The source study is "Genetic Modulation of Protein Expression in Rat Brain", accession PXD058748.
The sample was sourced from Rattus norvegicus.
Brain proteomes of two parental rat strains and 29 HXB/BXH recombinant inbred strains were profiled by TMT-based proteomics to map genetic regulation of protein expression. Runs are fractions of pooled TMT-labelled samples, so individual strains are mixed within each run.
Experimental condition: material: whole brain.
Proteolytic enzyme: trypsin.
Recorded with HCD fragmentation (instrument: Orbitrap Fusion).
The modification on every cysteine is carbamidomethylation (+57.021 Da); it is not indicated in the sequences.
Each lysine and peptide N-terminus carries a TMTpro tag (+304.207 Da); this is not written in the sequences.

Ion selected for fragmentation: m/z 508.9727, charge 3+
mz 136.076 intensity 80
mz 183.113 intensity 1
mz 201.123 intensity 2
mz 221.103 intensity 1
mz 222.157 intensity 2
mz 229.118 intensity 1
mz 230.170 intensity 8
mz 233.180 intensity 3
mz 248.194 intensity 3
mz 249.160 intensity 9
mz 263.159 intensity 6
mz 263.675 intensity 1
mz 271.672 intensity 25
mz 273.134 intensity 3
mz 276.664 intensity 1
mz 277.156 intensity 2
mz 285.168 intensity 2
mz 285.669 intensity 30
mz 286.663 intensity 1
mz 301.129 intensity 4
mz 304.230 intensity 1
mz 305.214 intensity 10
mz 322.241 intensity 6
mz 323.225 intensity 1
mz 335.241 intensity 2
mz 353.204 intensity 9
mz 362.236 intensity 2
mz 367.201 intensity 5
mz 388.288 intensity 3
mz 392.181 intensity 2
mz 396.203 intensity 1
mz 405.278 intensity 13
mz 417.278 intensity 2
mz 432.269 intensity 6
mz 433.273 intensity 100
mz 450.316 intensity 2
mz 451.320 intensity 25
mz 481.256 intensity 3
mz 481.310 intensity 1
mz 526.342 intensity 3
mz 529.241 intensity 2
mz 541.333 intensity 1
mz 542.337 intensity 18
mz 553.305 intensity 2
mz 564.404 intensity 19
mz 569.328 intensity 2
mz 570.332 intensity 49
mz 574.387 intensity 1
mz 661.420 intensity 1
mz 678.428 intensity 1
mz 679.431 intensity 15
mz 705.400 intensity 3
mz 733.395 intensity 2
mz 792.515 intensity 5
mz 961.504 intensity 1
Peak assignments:
m/z 433.273: b1
m/z 136.076: imm(Y)
m/z 570.332: b2
m/z 285.669: b2²⁺
m/z 451.320: y1
m/z 564.404: y2
m/z 542.337: a2
m/z 679.431: y3
m/z 405.278: a1
m/z 305.214: tag ion
m/z 367.201: b3²⁺
m/z 792.515: y4
m/z 301.129: internal HY
m/z 273.134: internal HY-CO
m/z 481.256: b5²⁺
m/z 705.400: a3
m/z 733.395: b3
m/z 201.123: internal ID-CO
m/z 392.181: internal YID
m/z 277.156: b2-NH3²⁺
m/z 529.241: internal HYID
m/z 553.305: b2-NH3
m/z 661.420: y3-H2O
m/z 961.504: b5
m/z 276.664: b2-H2O²⁺
m/z 229.118: internal ID
Peptide call: QHYIDLK
Conf.: 99%
Lower-ranked matches: none close
Modified residues: only the fixed ones; Formula: C58[13C]14H115N13[15N]4O18; Calculated monoisotopic mass: 1523.8957 Da; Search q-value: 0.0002; Observed mass: 1523.896 Da